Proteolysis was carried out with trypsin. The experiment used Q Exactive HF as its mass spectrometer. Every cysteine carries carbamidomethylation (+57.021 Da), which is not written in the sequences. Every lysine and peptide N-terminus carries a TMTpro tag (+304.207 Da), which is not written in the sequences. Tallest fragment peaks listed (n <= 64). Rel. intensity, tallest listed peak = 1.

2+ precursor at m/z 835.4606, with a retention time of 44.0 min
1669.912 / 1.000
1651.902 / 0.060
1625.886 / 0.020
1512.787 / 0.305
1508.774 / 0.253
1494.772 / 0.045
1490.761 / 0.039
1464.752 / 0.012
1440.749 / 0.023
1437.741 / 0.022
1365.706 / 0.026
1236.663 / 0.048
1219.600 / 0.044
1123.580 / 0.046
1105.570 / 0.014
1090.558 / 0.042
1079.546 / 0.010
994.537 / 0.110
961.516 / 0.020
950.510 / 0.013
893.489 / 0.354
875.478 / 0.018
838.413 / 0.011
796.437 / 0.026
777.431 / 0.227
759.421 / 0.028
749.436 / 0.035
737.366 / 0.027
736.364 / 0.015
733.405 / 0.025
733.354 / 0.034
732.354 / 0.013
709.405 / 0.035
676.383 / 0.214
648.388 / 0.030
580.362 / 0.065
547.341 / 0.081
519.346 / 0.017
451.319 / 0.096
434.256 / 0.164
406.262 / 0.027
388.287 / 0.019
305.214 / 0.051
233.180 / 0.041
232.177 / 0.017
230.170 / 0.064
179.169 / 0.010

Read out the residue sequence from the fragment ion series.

The uncharged mass of the precursor at m/z 835.4606 (2+) is 1668.907 Da.

y series from the C-terminal end, starting value H2O + H+ (19.018):
y1 451.319: +432.301 = K(+304.21)
y2 580.362: +129.043 = E
y3 709.405: +129.043 = E
y4 796.437: +87.032 = S
y5 893.489: +97.052 = P
y6 994.537: +101.048 = T
y7 1123.580: +129.043 = E
y8 1236.663: +113.083 = L/I
End of the y ladder to MH+: 433.25 = E with the terminal +304.21

The b series goes from the N-terminus, and its starting value is a proton (1.007):
b1 434.256: +433.249 = E with the terminal +304.21
b2 547.341: +113.085 = L/I
b3 676.383: +129.042 = E
b4 777.431: +101.048 = T
b6 961.516: +184.085 = a gap (could be P + S, in either order)
b7 1090.558: +129.042 = E
b8 1219.600: +129.042 = E
From: last b ion; to: whole peptide (MH+ - H2O); difference: 432.30 = K(+304.21)

Record: peptide ELETPSEEK, matched; mass 1668.907 Da, calculated. These steps cannot tell L from I.

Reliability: 0.99
Assigned peaks: p at 1669.912, y5 at 893.489, b4 at 777.431, b3 at 676.383, b1 at 434.256, y6 at 994.537, y1 at 451.319, b2 at 547.341, y2 at 580.362, intact tag at 305.214, y8 at 1236.663, y7 at 1123.580, b8 at 1219.600, b7 at 1090.558, a4 at 749.436, y3 at 709.405, a3 at 648.388, b4-H2O at 759.421, a1 at 406.262, y4 at 796.437, b6 at 961.516, y5-H2O at 875.478, a2 at 519.346, y7-H2O at 1105.570